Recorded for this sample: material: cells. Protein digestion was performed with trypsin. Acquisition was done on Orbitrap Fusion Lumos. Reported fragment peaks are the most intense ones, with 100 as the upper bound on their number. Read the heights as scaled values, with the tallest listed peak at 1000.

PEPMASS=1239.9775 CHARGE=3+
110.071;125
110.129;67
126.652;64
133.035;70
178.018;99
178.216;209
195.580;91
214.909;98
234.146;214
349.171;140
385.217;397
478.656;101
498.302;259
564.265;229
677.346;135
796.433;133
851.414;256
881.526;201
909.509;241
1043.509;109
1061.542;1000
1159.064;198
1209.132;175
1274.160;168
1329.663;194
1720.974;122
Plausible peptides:
* RLDLPSNLPGLILTSEHC[Carbamidomethyl]NEGVQLPLSSLSQDSK: 0.90
PTMs: carbamidomethylation on C18
Mass error: +1.7 ppm
Share of listed intensity explained: 65%
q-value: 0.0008
Residues the ladder does not order: R1-D3, P5-N7, P9-G21, V22-L24, P25-L26, S30-Q31, S33-K34
Annotated peaks: 110.071 is Imm-H; 234.146 is y2; 349.171 is y3; 385.217 is b3; 498.302 is b4; 564.265 is y5; 677.346 is y6; 796.433 is b7; 851.414 is y8; 909.509 is b8; 1061.542 is y10; 1159.064 is b21(2+)